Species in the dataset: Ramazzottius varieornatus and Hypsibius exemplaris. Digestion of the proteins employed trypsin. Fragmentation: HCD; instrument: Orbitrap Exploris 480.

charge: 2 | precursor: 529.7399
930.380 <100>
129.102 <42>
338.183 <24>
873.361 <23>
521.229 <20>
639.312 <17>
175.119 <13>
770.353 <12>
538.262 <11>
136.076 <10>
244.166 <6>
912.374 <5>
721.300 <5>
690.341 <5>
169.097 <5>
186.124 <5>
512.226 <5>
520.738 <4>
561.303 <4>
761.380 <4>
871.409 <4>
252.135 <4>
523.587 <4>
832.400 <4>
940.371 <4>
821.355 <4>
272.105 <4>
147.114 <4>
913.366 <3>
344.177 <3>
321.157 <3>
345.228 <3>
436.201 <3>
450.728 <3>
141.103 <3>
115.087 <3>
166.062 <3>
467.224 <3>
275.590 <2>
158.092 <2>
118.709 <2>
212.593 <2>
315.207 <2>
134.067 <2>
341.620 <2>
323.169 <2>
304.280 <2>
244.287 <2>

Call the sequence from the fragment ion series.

The precursor has m/z 529.7399 and charge 2+, which gives a neutral mass of 1057.465 Da.

With water plus a proton (19.018) as the starting point, the y ladder from the C-terminus reads:
y1 175.119: +156.101 = R
y2 338.183: +163.064 = Y
y3 467.224: +129.041 = E
y4 538.262: +71.038 = A
y5 639.312: +101.050 = T
y6 770.353: +131.041 = M
y7 873.361: +103.008 = C
y8 930.380: +57.019 = G
Last y -> MH+ (whole peptide): 128.09 = K

b series from the N-terminal end, starting value H+ (1.007):
b2 186.124: +185.117 = a mass that would fit G + K
b(n) 721.300: +535.176 = a stretch that the mass alone does not identify
Subtract the last b ion from the whole peptide (MH+, less water): 319.16 = a mass that would fit R + Y

Matched peptide: KGCMTAEYR. Calculated mass: 1057.468 Da.

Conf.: 0.99
Matched peaks:
| m/z | ion |
|---|---|
| 175.12 | y1 |
| 338.18 | y2 |
| 467.22 | y3 |
| 538.26 | y4 |
| 639.31 | y5 |
| 770.35 | y6 |
| 873.36 | y7 |
| 930.38 | y8 |
| 186.12 | b2 |
| 721.30 | b7 |
| 158.09 | y1-NH3 |
| 321.16 | y2-NH3 |
| 912.37 | y8-H2O |
| 913.37 | y8-NH3 |
| 169.10 | b2-NH3 |
| 272.11 | b3-NH3 |
| 520.74 | p-H2O^2 |
| 136.08 | immonium Y |